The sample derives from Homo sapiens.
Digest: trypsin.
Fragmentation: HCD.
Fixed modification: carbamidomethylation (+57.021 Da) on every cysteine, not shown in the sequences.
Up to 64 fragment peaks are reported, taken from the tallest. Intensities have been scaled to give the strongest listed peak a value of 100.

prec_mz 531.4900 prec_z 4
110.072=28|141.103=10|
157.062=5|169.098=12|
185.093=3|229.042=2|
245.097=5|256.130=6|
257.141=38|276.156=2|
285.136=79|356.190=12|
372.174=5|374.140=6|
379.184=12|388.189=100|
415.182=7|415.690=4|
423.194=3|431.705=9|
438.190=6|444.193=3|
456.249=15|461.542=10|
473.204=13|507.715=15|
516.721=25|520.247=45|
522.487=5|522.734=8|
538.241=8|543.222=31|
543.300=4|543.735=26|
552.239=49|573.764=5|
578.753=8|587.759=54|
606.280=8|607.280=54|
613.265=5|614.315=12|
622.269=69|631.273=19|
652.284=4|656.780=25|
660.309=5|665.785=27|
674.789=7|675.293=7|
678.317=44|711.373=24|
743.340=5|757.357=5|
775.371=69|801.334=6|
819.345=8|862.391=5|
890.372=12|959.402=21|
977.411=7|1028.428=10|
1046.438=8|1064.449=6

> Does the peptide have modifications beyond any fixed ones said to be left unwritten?
Yes, list oxidation on M18.

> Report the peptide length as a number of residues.
20 residues.

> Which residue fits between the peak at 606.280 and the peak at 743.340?
Taking the difference yields 137.060, in agreement with histidine (H), residue mass 137.059.

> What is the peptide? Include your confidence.
HFPSHHSDSAASSPASPM[+15.9949]EK, 0.99

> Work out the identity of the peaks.
H immonium at 110.072 | int. PA-28 at 141.103 | int. PA at 169.098 | int. PS at 185.093 | int. PM[+15.9949] at 245.097 | int. SPA at 256.130 | a2 at 257.141 | y2 at 276.156 | b2 at 285.136 | y7-64^2 at 356.190 | b6^2 at 372.174 | int. PM[+15.9949]E at 374.140 | y7-18^2 at 379.184 | y7^2 at 388.189 | b7^2 at 415.690 | y3 at 423.194 | y8^2 at 431.705 | y4-64 at 456.249 | b8^2 at 473.204 | b9-18^2 at 507.715 | b9^2 at 516.721 | y4 at 520.247 | b10^2 at 552.239 | b11-18^2 at 578.753 | b11^2 at 587.759 | b5 at 606.280 | y5 at 607.280 | y6-64 at 614.315 | b12-18^2 at 622.269 | b12^2 at 631.273 | y6-18 at 660.309 | b13-18^2 at 665.785 | b13^2 at 674.789 | b13^2 iso1 at 675.293 | y6 at 678.317 | y7-64 at 711.373 | b6 at 743.340 | y7-18 at 757.357 | y7 at 775.371 | y16-17^2 at 819.345

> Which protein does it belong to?
Circadian-associated transcriptional repressor (CIART, Q8N365), residues 212 to 231.

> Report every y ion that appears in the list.
y2, y3, y4, y5, y6, y7 and y8.

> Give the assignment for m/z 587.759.
The ion b11^2 accounts for m/z 587.759: the first 11 residues (HFPSHHSDSAA), charge 2+.

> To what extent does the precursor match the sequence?
The theoretical m/z is 531.4866, which gives an error of +6.3 ppm.